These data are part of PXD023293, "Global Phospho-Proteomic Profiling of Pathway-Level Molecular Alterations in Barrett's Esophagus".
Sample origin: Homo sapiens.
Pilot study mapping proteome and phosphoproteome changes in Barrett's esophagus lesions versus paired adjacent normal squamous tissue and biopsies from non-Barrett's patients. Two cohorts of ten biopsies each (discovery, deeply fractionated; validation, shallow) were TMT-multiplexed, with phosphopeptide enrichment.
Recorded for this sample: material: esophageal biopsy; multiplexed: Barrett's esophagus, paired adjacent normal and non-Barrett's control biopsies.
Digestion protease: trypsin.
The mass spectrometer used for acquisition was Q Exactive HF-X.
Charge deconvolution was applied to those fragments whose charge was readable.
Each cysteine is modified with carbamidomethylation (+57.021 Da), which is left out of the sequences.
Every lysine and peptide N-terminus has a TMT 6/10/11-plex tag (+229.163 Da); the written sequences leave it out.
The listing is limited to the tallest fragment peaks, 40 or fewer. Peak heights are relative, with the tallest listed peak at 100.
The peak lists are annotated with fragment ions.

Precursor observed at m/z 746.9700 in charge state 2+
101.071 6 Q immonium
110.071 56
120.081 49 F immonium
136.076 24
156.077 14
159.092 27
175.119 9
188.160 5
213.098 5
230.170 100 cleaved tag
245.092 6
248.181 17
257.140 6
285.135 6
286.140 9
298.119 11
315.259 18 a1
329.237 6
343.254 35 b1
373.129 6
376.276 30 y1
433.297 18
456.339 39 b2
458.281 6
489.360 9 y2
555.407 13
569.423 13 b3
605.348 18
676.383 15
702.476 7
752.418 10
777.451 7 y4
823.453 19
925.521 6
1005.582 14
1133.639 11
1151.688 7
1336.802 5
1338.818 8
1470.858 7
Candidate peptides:
1. ILIFCQLK (very strong)
PTMs: only the fixed ones | Error: +0.1 ppm | From protein: TATA-binding protein-associated factor 172 (BTAF1, O14981) | Residues: 1647-1654 | Taxon: Homo sapiens | Neutral mass: 1491.925 Da | Order not fixed by the main ion series: C5-Q6